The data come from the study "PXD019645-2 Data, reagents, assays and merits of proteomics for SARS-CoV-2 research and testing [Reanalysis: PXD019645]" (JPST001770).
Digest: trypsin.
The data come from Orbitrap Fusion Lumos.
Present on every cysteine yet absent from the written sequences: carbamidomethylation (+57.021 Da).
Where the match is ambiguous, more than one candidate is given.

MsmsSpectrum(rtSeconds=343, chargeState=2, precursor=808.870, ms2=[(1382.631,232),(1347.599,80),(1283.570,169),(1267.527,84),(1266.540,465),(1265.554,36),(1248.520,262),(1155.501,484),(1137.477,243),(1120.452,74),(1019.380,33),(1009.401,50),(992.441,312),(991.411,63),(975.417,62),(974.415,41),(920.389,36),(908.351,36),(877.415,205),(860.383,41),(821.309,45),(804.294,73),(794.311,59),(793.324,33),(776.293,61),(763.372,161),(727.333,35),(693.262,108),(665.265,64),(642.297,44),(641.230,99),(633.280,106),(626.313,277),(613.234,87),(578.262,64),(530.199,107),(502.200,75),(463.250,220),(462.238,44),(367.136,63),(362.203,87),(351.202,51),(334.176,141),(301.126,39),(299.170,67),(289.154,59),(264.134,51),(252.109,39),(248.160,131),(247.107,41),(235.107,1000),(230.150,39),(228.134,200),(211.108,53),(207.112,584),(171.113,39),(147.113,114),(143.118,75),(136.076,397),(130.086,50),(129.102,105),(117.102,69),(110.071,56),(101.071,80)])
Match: YAVQYDNHYTNTK
Confidence: 0.99
Modified residues: none
Molecular formula: C72H101N19O24
Monoisotopic mass: 1615.7267 Da
Share of listed intensity explained: 75%
Bond coverage: 12 of 12
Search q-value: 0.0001
Observed mass: 1615.725 Da
Order not fixed by the main ion series: none
Marked peaks: 101.071: Q immonium, 110.071: H immonium, 129.102: y1-H2O, 130.086: y1-NH3, 136.076: Y immonium, 143.118: AV-CO internal, 147.113: y1, 171.113: AV internal, 207.112: a2, 228.134: VQ internal, 230.150: y2-H2O, 235.107: b2, 248.160: y2, 252.109: NH internal, 299.170: AVQ internal, 301.126: HY internal, 334.176: b3, 362.203: y3, 367.136: DNH internal, 462.238: b4, 463.250: y4, 530.199: YDNH internal, 578.262: y9(2+), 626.313: y5, 633.280: y10-H2O(2+), 727.333: y12(2+), 763.372: y6, 860.383: y7-NH3, 877.415: y7, 975.417: y8-NH3, 992.441: y8, 1155.501: y9, 1265.554: y10-H2O, 1266.540: y10-NH3, 1283.570: y10, 1382.631: y11